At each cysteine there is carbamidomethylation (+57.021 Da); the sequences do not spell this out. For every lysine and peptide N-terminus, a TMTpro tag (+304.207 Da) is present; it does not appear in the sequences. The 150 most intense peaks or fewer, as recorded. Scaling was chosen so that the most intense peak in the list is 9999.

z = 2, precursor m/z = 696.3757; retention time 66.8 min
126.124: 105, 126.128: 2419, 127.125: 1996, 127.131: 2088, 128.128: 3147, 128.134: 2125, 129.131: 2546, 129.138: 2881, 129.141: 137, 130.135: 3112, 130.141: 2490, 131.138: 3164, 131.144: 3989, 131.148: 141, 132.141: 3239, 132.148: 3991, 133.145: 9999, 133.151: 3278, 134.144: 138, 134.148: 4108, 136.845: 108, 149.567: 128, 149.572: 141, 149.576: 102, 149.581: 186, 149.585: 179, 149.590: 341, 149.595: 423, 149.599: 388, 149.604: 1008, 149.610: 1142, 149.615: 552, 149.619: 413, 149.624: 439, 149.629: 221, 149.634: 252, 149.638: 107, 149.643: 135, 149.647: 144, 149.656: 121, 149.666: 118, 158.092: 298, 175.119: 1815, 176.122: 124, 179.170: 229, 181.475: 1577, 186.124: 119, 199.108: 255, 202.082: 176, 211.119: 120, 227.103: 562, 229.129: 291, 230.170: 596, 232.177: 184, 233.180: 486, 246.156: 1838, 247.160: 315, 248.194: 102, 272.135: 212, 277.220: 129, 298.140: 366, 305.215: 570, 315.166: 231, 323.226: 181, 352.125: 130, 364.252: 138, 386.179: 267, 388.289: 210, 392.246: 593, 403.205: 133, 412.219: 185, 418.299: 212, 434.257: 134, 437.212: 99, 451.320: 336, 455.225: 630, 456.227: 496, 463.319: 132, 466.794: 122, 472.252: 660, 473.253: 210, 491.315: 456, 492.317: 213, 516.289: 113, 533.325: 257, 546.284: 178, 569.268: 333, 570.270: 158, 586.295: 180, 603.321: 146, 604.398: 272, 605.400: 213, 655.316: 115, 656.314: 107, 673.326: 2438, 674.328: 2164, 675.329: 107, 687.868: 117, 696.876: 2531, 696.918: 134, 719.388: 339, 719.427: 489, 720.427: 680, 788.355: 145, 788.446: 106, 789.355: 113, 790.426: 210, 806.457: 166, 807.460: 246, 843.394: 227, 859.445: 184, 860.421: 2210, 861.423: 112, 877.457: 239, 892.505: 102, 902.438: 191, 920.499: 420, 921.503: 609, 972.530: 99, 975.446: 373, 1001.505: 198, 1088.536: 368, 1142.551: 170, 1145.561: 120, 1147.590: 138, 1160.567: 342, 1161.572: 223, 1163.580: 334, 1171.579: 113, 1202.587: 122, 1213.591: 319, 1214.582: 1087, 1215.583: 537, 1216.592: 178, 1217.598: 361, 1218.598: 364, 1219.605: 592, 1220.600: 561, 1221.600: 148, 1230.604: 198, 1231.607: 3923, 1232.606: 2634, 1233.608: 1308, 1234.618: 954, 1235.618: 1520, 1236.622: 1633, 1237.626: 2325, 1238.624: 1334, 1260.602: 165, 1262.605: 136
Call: SVLDSNPEAR
Estimated confidence: firm
Modifications: only the fixed ones | Calculated monoisotopic mass: 1390.7377 Da | Precursor mass error: -0.6 ppm | Explained intensity: 61% | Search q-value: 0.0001 | Organism: Mus musculus | Residues the ladder does not order: P7-E8
Peak identities: 126.124 is tag reporter, 126.128 is tag reporter, 127.125 is tag reporter, 127.131 is tag reporter, 128.128 is tag reporter, 128.134 is tag reporter, 129.131 is tag reporter, 129.138 is tag reporter, 129.141 is tag reporter, 130.135 is tag reporter, 130.141 is tag reporter, 131.138 is tag reporter, 131.144 is tag reporter, 131.148 is tag reporter, 132.141 is tag reporter, 132.148 is tag reporter, 133.145 is tag reporter, 133.151 is tag reporter, 134.144 is tag reporter, 134.148 is tag reporter, 158.092 is y1-NH3+, 175.119 is y1+, 176.122 is y1+ iso1, 229.129 is y2-NH3+, 246.156 is y2+, 247.160 is y2+ iso1, 298.140 is internal PEA, 305.215 is cleaved tag, 364.252 is a1+, 392.246 is b1+, 455.225 is y4-NH3+, 463.319 is a2+, 472.252 is y4+, 473.253 is y4+ iso1, 491.315 is b2+, 492.317 is b2+ iso1, 569.268 is y5-NH3+, 570.270 is y5-NH3+ iso1, 586.295 is y5+, 604.398 is b3+, 605.400 is b3+ iso1, 655.316 is y6-H2O+, 673.326 is y6+, 674.328 is y6+ iso1, 675.329 is y6+ iso2, 687.868 is precursor-NH3++, 719.427 is b4+, 788.355 is y7+, 788.446 is b5-H2O+, 789.355 is y7+ iso1, 806.457 is b5+, 892.505 is a6+, 920.499 is b6+

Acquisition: Species in the dataset: Homo sapiens and Mus musculus. The sample: run type: fraction series; material: hippocampus; tmt channels: wild type and Crbn knockout mice (4 each); fraction: 14. Digestion: trypsin. Tandem mass spectra were obtained on Orbitrap Eclipse by means of HCD fragmentation.